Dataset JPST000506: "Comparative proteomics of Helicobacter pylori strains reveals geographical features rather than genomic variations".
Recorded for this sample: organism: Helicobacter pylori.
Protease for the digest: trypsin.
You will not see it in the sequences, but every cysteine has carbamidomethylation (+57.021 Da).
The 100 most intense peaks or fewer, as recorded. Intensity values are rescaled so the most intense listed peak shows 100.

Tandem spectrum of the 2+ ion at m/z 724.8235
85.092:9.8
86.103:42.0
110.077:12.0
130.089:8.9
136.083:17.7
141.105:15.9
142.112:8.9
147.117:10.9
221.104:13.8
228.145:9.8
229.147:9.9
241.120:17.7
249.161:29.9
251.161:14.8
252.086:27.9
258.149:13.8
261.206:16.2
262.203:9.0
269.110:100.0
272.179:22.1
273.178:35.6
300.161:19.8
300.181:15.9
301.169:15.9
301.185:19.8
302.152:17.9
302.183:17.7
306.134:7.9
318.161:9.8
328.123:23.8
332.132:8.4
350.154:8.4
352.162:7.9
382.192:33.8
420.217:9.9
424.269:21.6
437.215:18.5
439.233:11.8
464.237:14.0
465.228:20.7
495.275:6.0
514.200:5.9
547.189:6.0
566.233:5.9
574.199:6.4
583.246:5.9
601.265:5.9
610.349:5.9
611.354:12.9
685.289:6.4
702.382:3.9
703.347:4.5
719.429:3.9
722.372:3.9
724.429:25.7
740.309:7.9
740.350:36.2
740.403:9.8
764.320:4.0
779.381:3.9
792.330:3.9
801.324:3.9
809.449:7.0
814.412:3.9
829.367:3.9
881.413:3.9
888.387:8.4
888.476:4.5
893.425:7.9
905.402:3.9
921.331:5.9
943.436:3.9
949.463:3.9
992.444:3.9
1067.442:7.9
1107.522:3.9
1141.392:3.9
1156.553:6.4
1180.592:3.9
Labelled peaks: y1+ (147.117), y3+ (439.233), y6+ (740.350), y9+ (1067.442), y10+ (1180.592), b2+ (269.110), b3+ (382.192), y1-NH3+ (130.089), y2-H2O+ (258.149), y6-H2O+ (722.372), b9-H2O+ (992.444), a2+ (241.120), int PGF (302.152), int PDD (328.123)
Proposed peptide: MHIPDDPGFYEK
Conf.: 0.90
PTMs: none; Elemental formula: C66H93N15O20S; Monoisotopic mass: 1447.6442 Da; Mass error: -8.1 ppm; Bonds covered: 5 of 11; Order not fixed by the main ion series: M1-H2, P4-D6, P7-F9, Y10-E11